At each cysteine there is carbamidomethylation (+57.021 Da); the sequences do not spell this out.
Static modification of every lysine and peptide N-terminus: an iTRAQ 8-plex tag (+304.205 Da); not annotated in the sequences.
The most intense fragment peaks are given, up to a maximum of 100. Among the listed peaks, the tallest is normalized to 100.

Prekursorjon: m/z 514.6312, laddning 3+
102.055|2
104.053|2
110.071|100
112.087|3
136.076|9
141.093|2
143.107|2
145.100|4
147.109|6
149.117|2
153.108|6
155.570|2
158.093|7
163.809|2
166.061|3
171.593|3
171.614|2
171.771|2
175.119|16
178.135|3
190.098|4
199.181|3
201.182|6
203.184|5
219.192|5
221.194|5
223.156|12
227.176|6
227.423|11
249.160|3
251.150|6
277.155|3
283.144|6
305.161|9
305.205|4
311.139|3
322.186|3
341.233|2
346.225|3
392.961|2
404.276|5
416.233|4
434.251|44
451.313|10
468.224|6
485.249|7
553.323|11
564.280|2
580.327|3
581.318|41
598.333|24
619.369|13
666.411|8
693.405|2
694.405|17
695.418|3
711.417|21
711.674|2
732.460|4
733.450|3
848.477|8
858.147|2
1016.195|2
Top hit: EFIHILYFR
Assignment confidence: high, 99%
Formula: C69[13C]7H112N17[15N]O16
Precursor mass error: +0.6 ppm
Matched intensity: 73%
Neutral mass: 1540.872 Da
Labelled peaks:
  175.119 y1
  322.186 y2
  485.249 y3
  598.333 y4
  711.417 y5
  848.477 y6
  434.251 b1
  581.318 b2
  694.405 b3
  416.233 b4^2
  158.093 y1-17
  305.161 y2-17
  468.224 y3-17
  553.323 a2
  666.411 a3
  199.181 int(IL-28)
  223.156 int(IH-28)
  227.176 int(IL)
  249.160 int(LY-28)
  251.150 int(IH)
  277.155 int(LY)
  283.144 int(YF-28)
  311.139 int(YF)
  102.055 E immonium
  110.071 H immonium
  112.087 R-17 immonium
  136.076 Y immonium

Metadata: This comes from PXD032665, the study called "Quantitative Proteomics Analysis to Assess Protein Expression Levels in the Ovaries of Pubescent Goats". Sample source (organism): Capra hircus. Recorded for this sample: strain: Anhui white goat; material: ovary; itraq mix: prepubertal and pubertal ovaries. Protease used: trypsin. The instrument was Q Exactive HF.